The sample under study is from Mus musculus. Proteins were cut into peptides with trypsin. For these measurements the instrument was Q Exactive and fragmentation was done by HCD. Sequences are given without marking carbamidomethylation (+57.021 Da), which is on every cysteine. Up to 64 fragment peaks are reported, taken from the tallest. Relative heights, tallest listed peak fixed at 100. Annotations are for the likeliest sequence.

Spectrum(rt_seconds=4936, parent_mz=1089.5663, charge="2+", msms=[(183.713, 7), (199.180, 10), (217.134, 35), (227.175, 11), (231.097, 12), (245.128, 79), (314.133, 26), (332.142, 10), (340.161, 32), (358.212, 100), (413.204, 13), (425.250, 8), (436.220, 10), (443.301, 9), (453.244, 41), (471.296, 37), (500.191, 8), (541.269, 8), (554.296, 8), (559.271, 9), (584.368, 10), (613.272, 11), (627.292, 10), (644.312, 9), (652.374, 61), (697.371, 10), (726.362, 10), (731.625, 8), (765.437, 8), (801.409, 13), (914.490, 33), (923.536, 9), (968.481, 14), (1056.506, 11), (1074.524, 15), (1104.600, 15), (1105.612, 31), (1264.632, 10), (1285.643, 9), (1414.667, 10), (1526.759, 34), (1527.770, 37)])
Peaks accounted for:
652.374 → y5
1104.600 → y10
1264.632 → y11
231.097 → b2
332.142 → b3
559.271 → b5
801.409 → b6
914.490 → b7
1074.524 → b8
1526.759 → b13
314.133 → b3-18
413.204 → b4-18
541.269 → b5-18
1056.506 → b8-18
340.161 → int(PGGQ)
358.212 → int(LPF)
453.244 → int(PGGQL)
471.296 → int(LPFL)
1527.770 → b13 iso1
Call: TETVQK[GG]LCPGGQLPFLLY
Match confidence: 0.90
Elemental formula: C99H156N24O29S
Calculated monoisotopic mass: 2177.1191 Da
Precursor error: -0.5 ppm
Share of listed intensity explained: 61%
Species: Mus musculus
Observed mass: 2177.118 Da
Order not shown by the fragments: T1-E2, V4-Q5, P9-L13, P14-Y18